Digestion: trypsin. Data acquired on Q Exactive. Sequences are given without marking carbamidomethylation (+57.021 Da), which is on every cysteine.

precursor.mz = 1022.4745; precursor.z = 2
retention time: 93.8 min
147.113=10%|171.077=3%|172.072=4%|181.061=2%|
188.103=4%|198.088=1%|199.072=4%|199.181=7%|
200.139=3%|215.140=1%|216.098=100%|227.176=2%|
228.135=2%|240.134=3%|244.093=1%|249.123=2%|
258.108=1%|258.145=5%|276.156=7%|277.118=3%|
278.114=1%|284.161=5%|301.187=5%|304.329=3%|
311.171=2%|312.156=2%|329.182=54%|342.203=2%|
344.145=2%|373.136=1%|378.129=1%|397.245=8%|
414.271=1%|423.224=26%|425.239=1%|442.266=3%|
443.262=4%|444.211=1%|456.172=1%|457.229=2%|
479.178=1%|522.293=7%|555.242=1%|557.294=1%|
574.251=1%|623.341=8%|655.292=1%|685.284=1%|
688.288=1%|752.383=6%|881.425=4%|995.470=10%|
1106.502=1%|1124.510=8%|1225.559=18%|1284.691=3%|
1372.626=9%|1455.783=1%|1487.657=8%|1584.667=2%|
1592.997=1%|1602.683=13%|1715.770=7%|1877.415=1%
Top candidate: TNLLDDFTENEETVFEK
Probability correct: 99%
Other candidates: none close
Formula: C89H134N20O35 | Monoisotopic mass: 2042.9320 Da | Matched intensity: 88% | Backbone bonds with an ion: 15 of 16 | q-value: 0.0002 | Observed mass: 2042.934 Da | Stretches of unproven order: T1-N2
Assignments: {"y1": 147.113, "a2": 188.103, "b2-H2O": 198.088, "b2-NH3": 199.072, "int. LL-CO": 199.181, "int. NL-CO": 200.139, "b2": 216.098, "int. LL": 227.176, "int. NL": 228.135, "int. EN": 244.093, "int. FT": 249.123, "y2-H2O": 258.145, "y2": 276.156, "int. FE": 277.118, "a3": 301.187, "b3-H2O": 311.171, "b3-NH3": 312.156, "b3": 329.182, "int. LLD": 342.203, "int. LDD": 344.145, "int. ENE": 373.136, "int. DDF": 378.129, "a4": 414.271, "y3": 423.224, "b4-NH3": 425.239, "b4": 442.266, "int. LLDD": 457.229, "int. DDFT": 479.178, "y4": 522.293, "b5": 557.294, "y5": 623.341, "b6-NH3": 655.292, "y6": 752.383, "y7": 881.425, "y8": 995.470, "y9-H2O": 1106.502, "y9": 1124.510, "y10": 1225.559, "y11": 1372.626, "y12": 1487.657, "y13-H2O": 1584.667, "y13": 1602.683, "y14": 1715.770}